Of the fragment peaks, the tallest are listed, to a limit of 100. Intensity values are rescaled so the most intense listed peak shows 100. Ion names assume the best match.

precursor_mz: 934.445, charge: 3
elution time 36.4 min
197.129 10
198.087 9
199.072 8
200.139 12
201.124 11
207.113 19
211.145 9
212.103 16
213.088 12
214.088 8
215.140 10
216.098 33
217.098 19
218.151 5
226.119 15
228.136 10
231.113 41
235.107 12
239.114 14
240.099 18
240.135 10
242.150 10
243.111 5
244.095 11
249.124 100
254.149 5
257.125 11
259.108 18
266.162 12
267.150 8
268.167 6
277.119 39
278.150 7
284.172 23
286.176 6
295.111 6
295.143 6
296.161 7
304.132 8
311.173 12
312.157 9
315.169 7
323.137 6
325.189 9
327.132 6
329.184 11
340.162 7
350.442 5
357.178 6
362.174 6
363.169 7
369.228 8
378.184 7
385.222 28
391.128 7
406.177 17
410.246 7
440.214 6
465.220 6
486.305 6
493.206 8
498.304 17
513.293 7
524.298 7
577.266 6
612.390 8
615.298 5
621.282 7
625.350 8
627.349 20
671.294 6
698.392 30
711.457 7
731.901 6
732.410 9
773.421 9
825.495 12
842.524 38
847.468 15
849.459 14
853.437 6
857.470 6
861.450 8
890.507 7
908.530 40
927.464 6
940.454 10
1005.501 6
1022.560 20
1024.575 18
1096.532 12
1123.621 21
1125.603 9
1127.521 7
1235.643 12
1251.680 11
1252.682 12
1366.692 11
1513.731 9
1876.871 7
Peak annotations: 284.172 [y_2]; 385.222 [y_3]; 498.304 [y_4]; 627.349 [y_5]; 698.392 [y_6]; 908.530 [y_8]; 1022.560 [y_9]; 1123.621 [y_10]; 1251.680 [y_11]; 1366.692 [y_12]; 1513.731 [y_13]; 277.119 [b_2]; 266.162 [y_2-H2O]; 267.150 [y_2-NH3]; 890.507 [y_8-H2O]; 259.108 [b_2-H2O]; 406.177 [b_3-H2O]; 493.206 [b_4-H2O]; 249.124 [a_2]; 311.173 [internal SQL-H2O]; 325.189 [internal NPL]; 329.184 [internal SQL]; 363.169 [internal SQF]; 391.128 [internal M[Oxidation]DQ]; 1252.682 [y_11 isotope]
Interpretation: EFFSSSQLSQFM[Oxidation]DQTNPLAEITHK (almost certain, 99%)
Elemental formula: C123H185N31O42S
Calculated monoisotopic mass: 2800.3014 Da
Share of listed intensity explained: 40%
Cleavages seen: 12 of 23
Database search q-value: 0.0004
Protein: DNA-directed RNA polymerase subunit beta (rpoB, A0A0K2GAJ6)
Protein positions: 511-534
Taxon: Nitrospira moscoviensis
Precursor neutral mass: 2800.313 Da
Order taken from the database: E1-F2, F3-F11, P17-L18, H23-K24

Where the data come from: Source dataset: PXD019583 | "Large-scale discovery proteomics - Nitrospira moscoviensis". The origin of the sample is Nitrospira moscoviensis. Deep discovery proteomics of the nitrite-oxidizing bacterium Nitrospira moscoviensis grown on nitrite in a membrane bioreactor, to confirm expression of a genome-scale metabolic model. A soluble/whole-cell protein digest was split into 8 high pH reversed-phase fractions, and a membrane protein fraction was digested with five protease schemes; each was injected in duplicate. Protein digestion was performed with trypsin. Instrument | Q Exactive.